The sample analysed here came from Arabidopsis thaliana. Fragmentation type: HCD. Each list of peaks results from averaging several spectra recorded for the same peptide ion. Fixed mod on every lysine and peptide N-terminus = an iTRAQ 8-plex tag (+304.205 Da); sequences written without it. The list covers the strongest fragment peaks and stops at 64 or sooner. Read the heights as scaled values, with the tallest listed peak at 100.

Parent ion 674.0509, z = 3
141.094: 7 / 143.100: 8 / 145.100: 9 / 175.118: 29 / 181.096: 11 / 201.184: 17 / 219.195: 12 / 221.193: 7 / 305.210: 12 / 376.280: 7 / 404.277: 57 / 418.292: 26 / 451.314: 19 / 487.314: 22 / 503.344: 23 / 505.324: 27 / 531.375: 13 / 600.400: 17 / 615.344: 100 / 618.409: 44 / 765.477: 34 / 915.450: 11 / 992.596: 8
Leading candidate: VTLFLNLANDPTIER 0.99
Modified residues: only the fixed ones | Molecular formula: C84[13C]7H150N23[15N]O27 | Theoretical neutral mass: 2019.1307 Da | Explained intensity: 71%
Peak annotations: {"175.118": "y1", "305.210": "cleaved tag", "376.280": "a1", "404.277": "b1", "487.314": "b2-H2O", "505.324": "b2", "600.400": "b3-H2O", "615.344": "y5", "618.409": "b3", "765.477": "b4", "915.450": "y8", "992.596": "b6"}